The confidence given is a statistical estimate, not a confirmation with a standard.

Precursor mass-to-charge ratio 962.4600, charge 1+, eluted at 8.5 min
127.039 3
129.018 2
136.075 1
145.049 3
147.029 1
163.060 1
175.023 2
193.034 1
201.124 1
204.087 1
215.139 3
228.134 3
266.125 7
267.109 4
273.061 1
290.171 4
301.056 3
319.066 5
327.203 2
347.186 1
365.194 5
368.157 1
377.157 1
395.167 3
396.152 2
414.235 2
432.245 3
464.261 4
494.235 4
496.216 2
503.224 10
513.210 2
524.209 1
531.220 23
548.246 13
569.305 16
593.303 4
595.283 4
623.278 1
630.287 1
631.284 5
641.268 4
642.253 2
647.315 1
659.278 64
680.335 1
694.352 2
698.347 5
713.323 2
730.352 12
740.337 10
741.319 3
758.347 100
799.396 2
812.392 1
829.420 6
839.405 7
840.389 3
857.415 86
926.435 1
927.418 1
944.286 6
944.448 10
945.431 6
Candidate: YTEHQVVS 0.99
Elemental formula: C42H63N11O15; Theoretical neutral mass: 961.4505 Da; Mass error: +2.3 ppm; Share of listed intensity explained: 85%; Bond coverage: 7 of 7; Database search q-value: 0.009; Observed mass: 961.453 Da; Stretches of unproven order: none
Interpreted peaks:
ion	m/z
y4	432.245
y5 +H	569.305
y6 +E	698.347
y7 +T	799.396
b4	531.220
b5 +Q	659.278
b6 +V	758.347
b7 +V	857.415
y4-H2O	414.235
y6-H2O	680.335
b4-H2O	513.210
b5-H2O	641.268
b5-NH3	642.253
b6-H2O	740.337
b6-NH3	741.319
b7-H2O	839.405
b7-NH3	840.389
a4	503.224
a5	631.284
a6	730.352
a7	829.420
prec-H2O	944.448
prec-NH3	945.431
QV internal	228.134
HQ internal	266.125
EH internal	267.109
QVV internal	327.203
HQV internal	365.194
TEH internal	368.157
EHQ-H2O internal	377.157
EHQ internal	395.167
HQVV internal	464.261
EHQV internal	494.235
TEHQ internal	496.216
imm. Y	136.075

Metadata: The sample analysed here came from Homo sapiens. Experimental condition: strain: A375; material: melanoma cells; extract: MHC class I immunopeptides (mild acid elution); method: Orbitrap Astral, data dependent acquisition. Was there a digestion step? No, the peptides were measured without protease treatment. Fragmentation used: HCD.